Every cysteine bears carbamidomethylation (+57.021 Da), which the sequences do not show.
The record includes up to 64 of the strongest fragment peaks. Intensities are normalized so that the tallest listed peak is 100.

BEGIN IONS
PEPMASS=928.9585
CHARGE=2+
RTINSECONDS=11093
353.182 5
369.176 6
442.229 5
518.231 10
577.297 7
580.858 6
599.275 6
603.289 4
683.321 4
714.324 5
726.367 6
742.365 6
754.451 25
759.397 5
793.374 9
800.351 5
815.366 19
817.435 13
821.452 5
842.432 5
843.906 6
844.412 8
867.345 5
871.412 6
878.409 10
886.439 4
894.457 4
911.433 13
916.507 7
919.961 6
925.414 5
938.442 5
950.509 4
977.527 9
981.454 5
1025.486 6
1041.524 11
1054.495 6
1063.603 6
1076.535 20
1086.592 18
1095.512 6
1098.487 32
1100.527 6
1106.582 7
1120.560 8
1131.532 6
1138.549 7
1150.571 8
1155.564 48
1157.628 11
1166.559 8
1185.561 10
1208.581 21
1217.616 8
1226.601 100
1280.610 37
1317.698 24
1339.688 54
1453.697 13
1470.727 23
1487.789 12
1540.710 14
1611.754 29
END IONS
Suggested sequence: VASEMIANLLTDSNSAAK plus a sodium ion in place of a proton (+21.982 Da), site not determined [0.40]
Neutral mass: 1855.902 Da
Fragment annotation:
577.297 → y(6)
1041.524 → y(10)
1155.564 → y(11)
1226.601 → y(12)
1339.688 → y(13)
1470.727 → y(14)
843.906 → y(16)^2
518.231 → b(5)
1280.610 → b(12)
1138.549 → y(11)-NH3
1208.581 → y(12)-H2O
1453.697 → y(14)-NH3
369.176 → b(4)-H2O
919.961 → p-H2O^2
844.412 → y(16)^2+i

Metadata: Species in the dataset: Homo sapiens and Toxoplasma gondii RH. Recorded for this sample: strain: RH AP2XII-1 mAID / AP2XI-2 mAID; material: infected human foreskin fibroblast cells; genotype: AP2XII-1 and AP2XI-2 conditional double knockdown (auxin-inducible degron); treatment: indole-3-acetic acid (AP2 depletion); time: 48 h; medium: DMEM with 10% fetal bovine serum. Protease for the digest: trypsin. Run on Q Exactive HF.